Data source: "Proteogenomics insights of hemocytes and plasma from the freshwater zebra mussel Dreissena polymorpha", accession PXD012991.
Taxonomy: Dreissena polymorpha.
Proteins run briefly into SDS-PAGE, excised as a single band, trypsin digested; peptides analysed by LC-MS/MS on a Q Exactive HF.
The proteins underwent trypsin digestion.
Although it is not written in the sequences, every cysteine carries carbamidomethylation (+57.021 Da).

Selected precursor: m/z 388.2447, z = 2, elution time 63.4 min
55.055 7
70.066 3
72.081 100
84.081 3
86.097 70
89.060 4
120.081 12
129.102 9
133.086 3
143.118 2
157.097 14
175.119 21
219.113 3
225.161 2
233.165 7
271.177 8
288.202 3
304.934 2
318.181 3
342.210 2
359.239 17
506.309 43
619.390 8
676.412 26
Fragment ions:
  72.081 V immonium
  86.097 L/I immonium
  120.081 F immonium
  129.102 a(2)
  157.097 b(2)
  175.119 y(1)
  219.113 int FA
  271.177 y(2)-NH3
  288.202 y(2)
  318.181 int GLF
  342.210 y(3)-NH3
  359.239 y(3)
  506.309 y(4)
  619.390 y(5)
  676.412 y(6)
Sequences that fit:
* VGLFALR (confidence 0.99)
Monoisotopic mass: 774.4752 Da | Precursor mass error: -0.5 ppm | Explained intensity: 91% | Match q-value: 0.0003 | Species: Dreissena polymorpha